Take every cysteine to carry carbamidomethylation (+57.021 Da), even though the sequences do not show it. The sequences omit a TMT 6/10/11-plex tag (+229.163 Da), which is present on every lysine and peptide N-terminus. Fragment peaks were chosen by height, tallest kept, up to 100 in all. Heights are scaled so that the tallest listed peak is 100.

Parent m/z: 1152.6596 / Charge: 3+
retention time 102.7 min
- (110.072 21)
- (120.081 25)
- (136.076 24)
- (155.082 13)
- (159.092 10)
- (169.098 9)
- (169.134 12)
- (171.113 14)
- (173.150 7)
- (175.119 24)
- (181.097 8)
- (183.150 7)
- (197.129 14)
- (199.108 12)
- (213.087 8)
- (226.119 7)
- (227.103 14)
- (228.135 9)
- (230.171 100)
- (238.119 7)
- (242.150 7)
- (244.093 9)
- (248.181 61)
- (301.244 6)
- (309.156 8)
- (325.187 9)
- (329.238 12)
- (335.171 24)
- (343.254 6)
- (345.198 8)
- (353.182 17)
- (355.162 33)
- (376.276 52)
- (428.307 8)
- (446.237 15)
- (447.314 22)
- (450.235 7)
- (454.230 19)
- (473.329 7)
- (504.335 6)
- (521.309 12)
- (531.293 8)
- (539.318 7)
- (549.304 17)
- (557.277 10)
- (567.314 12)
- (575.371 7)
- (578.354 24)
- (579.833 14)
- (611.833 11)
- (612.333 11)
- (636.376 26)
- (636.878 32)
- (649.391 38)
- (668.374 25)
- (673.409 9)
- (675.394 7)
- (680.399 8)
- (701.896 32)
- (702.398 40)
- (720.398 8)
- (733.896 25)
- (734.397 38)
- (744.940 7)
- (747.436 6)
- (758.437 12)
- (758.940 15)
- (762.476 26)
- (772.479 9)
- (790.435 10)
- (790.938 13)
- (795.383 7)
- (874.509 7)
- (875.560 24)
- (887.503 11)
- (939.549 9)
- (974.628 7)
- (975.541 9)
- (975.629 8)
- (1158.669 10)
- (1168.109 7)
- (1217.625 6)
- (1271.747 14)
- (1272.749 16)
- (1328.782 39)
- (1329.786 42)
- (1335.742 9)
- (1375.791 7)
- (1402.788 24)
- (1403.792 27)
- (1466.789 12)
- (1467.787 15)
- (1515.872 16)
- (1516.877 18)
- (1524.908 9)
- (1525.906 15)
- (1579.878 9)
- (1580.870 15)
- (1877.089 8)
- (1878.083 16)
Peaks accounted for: 230.171 is cleaved tag, 353.182 is int PGPT, 355.162 is int PEQ, 376.276 is y1, 447.314 is y2, 450.235 is int PGPTP, 454.230 is int VPEQ, 549.304 is int PGPTPV, 557.277 is b3-CH4SO, 567.314 is int PEQVL, 578.354 is y3, 611.833 is b6 2+, 612.333 is b6 2+ isotope, 649.391 is y4, 668.374 is b7 2+, 680.399 is int PEQVLL, 733.896 is b8 2+, 734.397 is b8 2+ isotope, 762.476 is y5, 790.435 is b9 2+, 790.938 is b9 2+ isotope, 875.560 is y6, 974.628 is y7, 975.629 is y7 isotope, 1271.747 is b7-CH4SO, 1272.749 is b7-CH4SO isotope, 1328.782 is y10, 1329.786 is y10 isotope, 1335.742 is b7, 1402.788 is b8-CH4SO, 1403.792 is b8-CH4SO isotope, 1466.789 is b8, 1467.787 is b8 isotope, 1515.872 is b9-CH4SO, 1516.877 is b9-CH4SO isotope, 1524.908 is y12, 1525.906 is y12 isotope, 1579.878 is b9, 1580.870 is b9 isotope, 1877.089 is y16, 1878.083 is y16 isotope
First choice: M(ox)EDKLMLMIPGPTPVPEQVLLAMAK (0.55); or MEDKLM(ox)LMIPGPTPVPEQVLLAMAK (0.40)
Same sequence; the site is what is uncertain.
Protein match: Serine--glyoxylate transaminase (Synpcc7942_0191, Q31RU6); Organism: Synechococcus elongatus; Neutral mass: 3454.957 Da

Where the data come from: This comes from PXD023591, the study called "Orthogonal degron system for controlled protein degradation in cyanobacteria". The sample analysed here came from Synechococcus elongatus PCC 7942 = FACHB-805. Experimental condition: strain: PCC 7942; method: TMT labelling, nanoLC-MS/MS Q Exactive HF-X, HCD DDA; mixed conditions: uninduced, 2 h induced, 4 h induced degron system (3 replicates each). Enzyme used for proteolysis: trypsin.